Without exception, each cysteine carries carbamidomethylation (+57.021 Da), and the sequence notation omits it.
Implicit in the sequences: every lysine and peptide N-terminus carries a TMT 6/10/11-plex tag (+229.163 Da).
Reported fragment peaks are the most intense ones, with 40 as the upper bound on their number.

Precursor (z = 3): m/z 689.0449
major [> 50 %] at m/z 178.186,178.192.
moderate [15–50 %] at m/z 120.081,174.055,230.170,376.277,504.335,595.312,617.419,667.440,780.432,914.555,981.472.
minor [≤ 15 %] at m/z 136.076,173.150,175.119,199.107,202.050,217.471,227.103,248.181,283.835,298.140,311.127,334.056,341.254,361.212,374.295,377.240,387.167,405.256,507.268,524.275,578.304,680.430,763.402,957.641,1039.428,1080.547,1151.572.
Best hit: MYAPAW[Dioxidation]VAPEALQK 90%
Modifications: dioxidation on W6
Molecular formula: C90[13C]8H151N19[15N]2O25S
Theoretical neutral mass: 2064.1120 Da
Mass error: +0.4 ppm
Explained intensity: 38%
Bonds covered: 10 of 13
Source protein: Scaffold protein ILK (ILK, Q13418)
Protein positions: 350-363
Taxon: Homo sapiens
Measured neutral mass: 2064.113 Da
Residues the ladder does not order: P4-A5, P9-A11
Fragment annotation: imm(Y) 136.076, tag ion 230.170, int APE 298.140, b1+ 361.212, y1+ 376.277, int PAW[Dioxidation] 387.167, y2+ 504.335, b2+ 524.275, b3+ 595.312, y3+ 617.419, b5+ 763.402, y6+ 914.555, b6+ 981.472, b7+ 1080.547, b8+ 1151.572

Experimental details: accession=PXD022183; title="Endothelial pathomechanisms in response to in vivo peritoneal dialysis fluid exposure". Species: Homo sapiens. Digestion of the proteins employed trypsin. Instrument: Q Exactive; fragmentation: HCD.